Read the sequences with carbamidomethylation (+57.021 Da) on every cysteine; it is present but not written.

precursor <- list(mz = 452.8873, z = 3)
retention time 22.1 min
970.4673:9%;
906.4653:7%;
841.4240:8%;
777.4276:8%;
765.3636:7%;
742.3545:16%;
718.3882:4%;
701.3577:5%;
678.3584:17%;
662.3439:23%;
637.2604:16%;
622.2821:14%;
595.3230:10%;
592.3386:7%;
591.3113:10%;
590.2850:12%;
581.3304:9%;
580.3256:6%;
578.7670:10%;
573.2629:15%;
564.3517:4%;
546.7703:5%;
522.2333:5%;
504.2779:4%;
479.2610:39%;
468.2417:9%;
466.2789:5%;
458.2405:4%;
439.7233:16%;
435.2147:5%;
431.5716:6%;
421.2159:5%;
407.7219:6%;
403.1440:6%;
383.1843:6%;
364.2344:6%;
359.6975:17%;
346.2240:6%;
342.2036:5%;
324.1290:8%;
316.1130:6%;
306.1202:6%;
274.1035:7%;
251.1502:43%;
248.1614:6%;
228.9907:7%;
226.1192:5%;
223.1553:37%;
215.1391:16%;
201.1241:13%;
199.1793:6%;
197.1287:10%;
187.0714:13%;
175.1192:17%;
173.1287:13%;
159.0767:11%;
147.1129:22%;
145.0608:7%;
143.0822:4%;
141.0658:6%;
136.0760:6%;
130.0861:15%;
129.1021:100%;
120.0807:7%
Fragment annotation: 175.1192 y1, 466.2789 y3, 595.3230 y4, 742.3545 y5, 841.4240 y6, 421.2159 y6^2, 970.4673 y7, 578.7670 y9^2, 622.2821 y10^2, 201.1241 b2, 678.3584 y5-64, 777.4276 y6-64, 906.4653 y7-64, 546.7703 y9-64^2, 590.2850 y10-64^2, 173.1287 a2, 136.0760 imm Y
Best match: LSGEEVM(ox)EYKR
P(correct): 99%
PTMs: oxidation on M7
Chemical formula: C57H93N15O21S
Calculated mass: 1355.6391 Da
Error: +0.7 ppm
Matched intensity: 23%

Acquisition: Sample details: organism: Metallosphaera javensis and Candidatus Micrarchaeota ARM-1; material: whole cells; treatment: co-culture with symbiont ARM-1. The sample was digested using trypsin. The fragmentation method was HCD, and the measurements were made on Orbitrap Exploris 480.